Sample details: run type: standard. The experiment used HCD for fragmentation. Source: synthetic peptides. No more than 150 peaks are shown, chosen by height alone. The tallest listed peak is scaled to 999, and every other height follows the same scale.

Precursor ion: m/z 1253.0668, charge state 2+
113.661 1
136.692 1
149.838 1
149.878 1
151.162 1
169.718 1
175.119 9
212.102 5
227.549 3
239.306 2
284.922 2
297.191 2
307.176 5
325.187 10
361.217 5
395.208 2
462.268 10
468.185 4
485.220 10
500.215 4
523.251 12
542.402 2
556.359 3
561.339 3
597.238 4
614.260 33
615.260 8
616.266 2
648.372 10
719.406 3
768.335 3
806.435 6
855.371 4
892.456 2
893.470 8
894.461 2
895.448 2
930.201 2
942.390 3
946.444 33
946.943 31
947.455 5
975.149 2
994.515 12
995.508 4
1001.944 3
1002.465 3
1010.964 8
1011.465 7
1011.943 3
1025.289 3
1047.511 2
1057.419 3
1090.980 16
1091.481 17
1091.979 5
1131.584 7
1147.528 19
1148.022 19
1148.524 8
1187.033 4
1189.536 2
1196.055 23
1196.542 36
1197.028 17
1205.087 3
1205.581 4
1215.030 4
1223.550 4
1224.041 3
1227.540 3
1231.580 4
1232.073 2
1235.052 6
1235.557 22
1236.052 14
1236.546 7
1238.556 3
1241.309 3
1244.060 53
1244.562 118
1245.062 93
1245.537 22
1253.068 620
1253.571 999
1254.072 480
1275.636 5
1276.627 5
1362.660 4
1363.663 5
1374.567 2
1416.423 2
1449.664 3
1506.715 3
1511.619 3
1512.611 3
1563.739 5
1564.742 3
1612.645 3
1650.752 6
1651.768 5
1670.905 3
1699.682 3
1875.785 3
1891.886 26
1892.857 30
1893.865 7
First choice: NPLC[Carbamidomethyl]EPGSSGGSSGSHTSSASVTSVR
Confidence in the match: secure
Mods: carbamidomethylation on C4
Monoisotopic mass: 2504.1198 Da
Matched intensity: 91%
Bond coverage: 21 of 25
Order taken from the database: P6-G7, G11-S12, G14-S15, S24-V25
Fragment assignments: 175.119 y1, 212.102 b2, 297.191 a3, 307.176 b3-H2O, 325.187 b3, 361.217 y3, 462.268 y4, 468.185 b4-NH3, 485.220 b4, 500.215 int PLC[Carbamidomethyl]E, 561.339 y5, 597.238 b5-NH3, 614.260 b5, 615.260 b5 13C, 616.266 b5 13C2, 648.372 y6, 719.406 y7, 768.335 b7, 806.435 y8, 855.371 b8, 893.470 y9, 942.390 b9, 946.444 y21++, 946.943 y21++ 13C, 994.515 y10, 1001.944 y22-H2O++, 1002.465 y22-NH3++, 1010.964 y22++, 1011.465 y22++ 13C, 1090.980 y23++, 1091.481 y23++ 13C, 1091.979 y23++ 13C2, 1131.584 y11, 1147.528 y24++, 1148.022 y24++ 13C, 1148.524 y24++ 13C2, 1187.033 y25-H2O++, 1196.055 y25++, 1244.060 precursor-H2O++, 1244.562 precursor-NH3++, 1245.062 precursor-NH3++ 13C, 1253.068 precursor++, 1253.571 precursor++ 13C, 1254.072 precursor++ 13C2, 1275.636 y13, 1362.660 y14, 1363.663 y14 13C, 1374.567 b15, 1506.715 y16, 1511.619 b16, 1512.611 b16 13C, 1563.739 y17, 1564.742 y17 13C, 1612.645 b17, 1650.752 y18, 1651.768 y18 13C, 1699.682 b18, 1891.886 y21